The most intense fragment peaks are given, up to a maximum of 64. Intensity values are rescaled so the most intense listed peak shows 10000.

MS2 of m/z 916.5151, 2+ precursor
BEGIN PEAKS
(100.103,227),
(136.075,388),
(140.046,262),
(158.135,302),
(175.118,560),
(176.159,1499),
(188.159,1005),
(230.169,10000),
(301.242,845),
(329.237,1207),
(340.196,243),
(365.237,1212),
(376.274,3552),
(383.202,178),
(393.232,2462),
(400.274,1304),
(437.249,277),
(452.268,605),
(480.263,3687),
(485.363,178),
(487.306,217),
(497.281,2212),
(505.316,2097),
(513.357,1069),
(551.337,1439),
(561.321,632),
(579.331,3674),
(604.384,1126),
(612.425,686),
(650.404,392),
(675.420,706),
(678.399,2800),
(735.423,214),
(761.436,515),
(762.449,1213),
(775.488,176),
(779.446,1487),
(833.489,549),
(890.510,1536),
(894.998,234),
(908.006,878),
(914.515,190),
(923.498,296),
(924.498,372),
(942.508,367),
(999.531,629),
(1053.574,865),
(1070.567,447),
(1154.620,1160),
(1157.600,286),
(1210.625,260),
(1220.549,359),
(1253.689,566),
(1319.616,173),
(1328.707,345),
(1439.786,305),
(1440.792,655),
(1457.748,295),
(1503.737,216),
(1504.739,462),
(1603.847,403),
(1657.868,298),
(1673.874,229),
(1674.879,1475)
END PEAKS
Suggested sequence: (+229.16)-YSVVTYGASAVEK(+229.16), firm
Modifications: a TMT 6/10/11-plex tag on the N-terminus and a TMT 6/10/11-plex tag on K13 | Chemical formula: C78[13C]8H136N16[15N]2O25 | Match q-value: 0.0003 | Organism: Nematostella vectensis | Observed mass: 1831.016 Da
What each peak is: 376.274 y1 +K(+229.16) | 505.316 y2 +E | 604.384 y3 +V | 675.420 y4 +A | 762.449 y5 +S | 833.489 y6 +A | 890.510 y7 +G | 1053.574 y8 +Y | 1154.620 y9 +T | 1253.689 y10 +V | 1439.786 y12 +SV | 393.232 b1 +(+229.16)-Y | 480.263 b2 +S | 579.331 b3 +V | 678.399 b4 +V | 779.446 b5 +T | 942.508 b6 +Y | 999.531 b7 +G | 1070.567 b8 +A | 1157.600 b9 +S | 487.306 y2-H2O | 437.249 y7-NH3^2 | 561.321 b3-H2O | 761.436 b5-H2O | 924.498 b6-H2O | 1210.625 b10-H2O | 365.237 a1 | 452.268 a2 | 551.337 a3 | 650.404 a4 | 914.515 a6 | 136.075 imm(Y) | 230.169 whole tag

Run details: Sample from Nematostella vectensis. Sample conditions: material: decellularized mesoglea (extracellular matrix). Digestion: trypsin. MS/MS acquired on Q Exactive.